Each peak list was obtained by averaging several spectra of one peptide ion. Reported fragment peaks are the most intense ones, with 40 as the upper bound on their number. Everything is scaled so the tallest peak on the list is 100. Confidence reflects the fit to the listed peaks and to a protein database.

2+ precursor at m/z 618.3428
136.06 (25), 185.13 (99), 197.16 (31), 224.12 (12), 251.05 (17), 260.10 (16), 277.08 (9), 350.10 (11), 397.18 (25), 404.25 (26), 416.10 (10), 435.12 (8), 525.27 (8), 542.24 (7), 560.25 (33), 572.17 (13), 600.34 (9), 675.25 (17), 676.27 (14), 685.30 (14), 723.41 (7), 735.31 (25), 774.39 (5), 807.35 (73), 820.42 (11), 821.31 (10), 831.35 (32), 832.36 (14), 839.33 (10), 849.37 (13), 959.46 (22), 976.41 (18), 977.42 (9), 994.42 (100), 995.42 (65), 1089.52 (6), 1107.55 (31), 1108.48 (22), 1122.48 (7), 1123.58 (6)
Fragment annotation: 136.06: immonium Y, 224.12: b2-H2O+, 260.10: y2+, 397.18: y3+, 416.10: y7++, 542.24: y4-H2O+, 560.25: y4+, 675.25: y5+, 774.39: y6+, 831.35: y7+, 832.36: y7+ 13C, 839.33: b7+, 959.46: b8-NH3+, 976.41: b8+, 994.42: y8+, 995.42: y8+ 13C, 1107.55: y9+, 1108.48: y9+ 13C
Shortlist:
1. KIYGVDYHLK	firm, 99%
Modifications: none; Calculated monoisotopic mass: 1234.6710 Da; Matched intensity: 52%; Bonds covered: 8 of 9

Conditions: Taxon: Zea mays. Frag. method: HCD. Low-resolution MS/MS; allow 0.5 m/z on fragment masses.